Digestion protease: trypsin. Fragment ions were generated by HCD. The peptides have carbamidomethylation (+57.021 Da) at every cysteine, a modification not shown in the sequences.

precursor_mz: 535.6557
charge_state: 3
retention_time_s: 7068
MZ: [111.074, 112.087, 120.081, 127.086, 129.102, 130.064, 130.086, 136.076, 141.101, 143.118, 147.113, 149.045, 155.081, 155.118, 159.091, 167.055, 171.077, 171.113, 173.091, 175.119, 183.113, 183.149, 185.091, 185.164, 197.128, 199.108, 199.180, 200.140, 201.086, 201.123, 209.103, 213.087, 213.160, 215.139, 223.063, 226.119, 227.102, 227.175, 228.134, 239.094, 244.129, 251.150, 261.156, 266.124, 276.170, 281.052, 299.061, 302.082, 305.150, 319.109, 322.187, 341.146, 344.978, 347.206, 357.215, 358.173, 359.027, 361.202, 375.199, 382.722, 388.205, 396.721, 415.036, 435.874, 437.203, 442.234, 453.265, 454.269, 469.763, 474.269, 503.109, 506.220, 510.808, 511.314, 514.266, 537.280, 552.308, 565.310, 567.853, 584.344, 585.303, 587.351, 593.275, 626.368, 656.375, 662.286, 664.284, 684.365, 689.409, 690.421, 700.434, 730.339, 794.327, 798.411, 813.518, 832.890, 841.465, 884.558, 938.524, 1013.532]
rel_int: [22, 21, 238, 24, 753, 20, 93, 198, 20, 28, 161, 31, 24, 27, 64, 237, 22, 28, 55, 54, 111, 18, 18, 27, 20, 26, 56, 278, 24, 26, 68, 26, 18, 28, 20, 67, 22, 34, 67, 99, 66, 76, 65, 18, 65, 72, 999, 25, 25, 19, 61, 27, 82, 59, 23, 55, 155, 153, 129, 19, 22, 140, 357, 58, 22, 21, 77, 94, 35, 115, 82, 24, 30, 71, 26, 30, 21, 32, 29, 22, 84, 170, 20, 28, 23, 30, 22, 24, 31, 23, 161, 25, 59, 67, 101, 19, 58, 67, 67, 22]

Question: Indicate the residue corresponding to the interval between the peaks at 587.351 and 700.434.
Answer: They sit 113.083 apart, and that matches leucine or isoleucine (L/I) (residue mass 113.084).

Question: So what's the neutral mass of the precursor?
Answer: Applying (m/z − 1.00728) × 3 yields 1603.945 Da.

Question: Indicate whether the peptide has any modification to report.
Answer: Yes. To report: deamidation on N4.

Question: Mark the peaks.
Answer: 129.102 -> y1-H2O, 130.086 -> y1-NH3, 147.113 -> y1, 200.140 -> a2, 228.134 -> b2, 244.129 -> y2-NH3, 261.156 -> y2, 322.187 -> internal-LHA, 357.215 -> internal-LKN[Deamidated], 358.173 -> y3-NH3, 361.202 -> b6++, 375.199 -> y3, 388.205 -> b7-NH3++, 396.721 -> b7++, 453.265 -> b8++, 474.269 -> y4, 511.314 -> y9++, 567.853 -> y10++, 584.344 -> b5, 587.351 -> y5, 689.409 -> y12++, 700.434 -> y6, 813.518 -> y7, 884.558 -> y8

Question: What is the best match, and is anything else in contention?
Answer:
1. NLKN[Deamidated]LHALILVNNK [90%]
2. N[Deamidated]LKNLHALILVNNK [10%]

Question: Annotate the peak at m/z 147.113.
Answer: You are looking at y1 at m/z 147.113, which corresponds to the last residue (K), charge 1+.

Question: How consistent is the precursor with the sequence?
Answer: A theoretical m/z of 535.6543 puts the error at +2.7 ppm.

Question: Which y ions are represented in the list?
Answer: y1, y2, y3, y4, y5, y6, y7, y8, y9, y10 and y12.